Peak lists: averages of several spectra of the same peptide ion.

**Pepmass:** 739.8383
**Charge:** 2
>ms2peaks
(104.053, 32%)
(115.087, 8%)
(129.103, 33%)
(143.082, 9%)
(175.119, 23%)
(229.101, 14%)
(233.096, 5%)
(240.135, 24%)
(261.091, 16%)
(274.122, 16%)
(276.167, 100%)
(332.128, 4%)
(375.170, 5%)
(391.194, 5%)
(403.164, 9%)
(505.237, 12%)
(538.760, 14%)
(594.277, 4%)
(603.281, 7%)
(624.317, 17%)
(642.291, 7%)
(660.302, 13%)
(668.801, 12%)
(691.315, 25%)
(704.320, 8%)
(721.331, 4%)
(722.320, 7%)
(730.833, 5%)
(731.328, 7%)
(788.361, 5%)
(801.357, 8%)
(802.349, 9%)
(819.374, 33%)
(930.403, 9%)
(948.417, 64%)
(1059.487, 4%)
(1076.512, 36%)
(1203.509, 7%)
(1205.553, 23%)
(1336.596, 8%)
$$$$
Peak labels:
Imm-M: 104.053
a2: 115.087
b2: 143.082
y1: 175.119
int ME-CO: 233.096
int ME: 261.091
b3: 274.122
y2: 276.167
int AME: 332.128
a4: 375.170
y3: 391.194
b4: 403.164
y4: 505.237
y8(2+): 538.760
y9-H2O(2+): 594.277
y9(2+): 603.281
b6-H2O: 642.291
b6: 660.302
y10(2+): 668.801
y5: 691.315
y11(2+): 704.320
precursor-H2O(2+): 730.833
precursor-NH3(2+): 731.328
b7: 788.361
y6-H2O: 801.357
y6-NH3: 802.349
y6: 819.374
y7-H2O: 930.403
y7: 948.417
y8-NH3: 1059.487
y8: 1076.512
b10: 1203.509
y9: 1205.553
y10: 1336.596
Call: AAMEKEQWNDTR [0.99]
Modifications: none; Matched intensity: 85%; Bond coverage: 11 of 11

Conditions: Sample organism: Escherichia coli. The data were collected using HCD fragmentation.